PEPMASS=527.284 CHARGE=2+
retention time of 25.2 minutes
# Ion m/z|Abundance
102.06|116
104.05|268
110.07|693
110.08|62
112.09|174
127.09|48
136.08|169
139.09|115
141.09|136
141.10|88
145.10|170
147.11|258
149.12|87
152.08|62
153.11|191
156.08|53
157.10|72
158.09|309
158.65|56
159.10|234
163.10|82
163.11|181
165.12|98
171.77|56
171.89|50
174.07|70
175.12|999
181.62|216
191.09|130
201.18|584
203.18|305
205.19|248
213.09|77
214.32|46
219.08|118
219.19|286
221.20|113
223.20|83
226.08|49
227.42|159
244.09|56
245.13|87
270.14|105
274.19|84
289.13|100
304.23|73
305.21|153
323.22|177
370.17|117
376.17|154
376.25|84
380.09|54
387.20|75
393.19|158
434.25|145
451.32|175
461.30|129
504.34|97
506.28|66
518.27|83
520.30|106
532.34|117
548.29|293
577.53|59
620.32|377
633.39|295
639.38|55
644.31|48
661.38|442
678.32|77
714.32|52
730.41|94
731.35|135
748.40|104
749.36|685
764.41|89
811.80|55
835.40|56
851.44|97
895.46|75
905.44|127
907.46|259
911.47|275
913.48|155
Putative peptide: (+304.21)-EGGISMR
Match confidence: highly likely, 90%
Modified residues: an iTRAQ 8-plex tag on the N-terminus
Chemical formula: C36[13C]7H76N13[15N]O14S
Calculated monoisotopic mass: 1052.5591 Da
Bond coverage: 5 of 6
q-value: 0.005
Ion assignments:
175.12 → y1
393.19 → y3
506.28 → y4
620.32 → y6
434.25 → b1
548.29 → b3
661.38 → b4
748.40 → b5
158.09 → y1-NH3
289.13 → y2-NH3
376.17 → y3-NH3
245.13 → y4-NH3++
730.41 → b5-H2O
520.30 → a3
633.39 → a4
518.27 → parent-H2O++
102.06 → imm E
104.05 → imm M
112.09 → imm R-NH3
305.21 → tag ion

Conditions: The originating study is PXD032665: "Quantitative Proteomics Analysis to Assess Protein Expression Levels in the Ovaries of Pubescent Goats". Sample origin: Capra hircus. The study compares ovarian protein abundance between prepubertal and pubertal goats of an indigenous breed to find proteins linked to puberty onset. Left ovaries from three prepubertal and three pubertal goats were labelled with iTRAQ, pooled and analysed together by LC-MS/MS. The sample: strain: Anhui white goat; material: ovary; itraq mix: prepubertal and pubertal ovaries. Digestion of the proteins employed trypsin. Mass spectrometer: Q Exactive HF.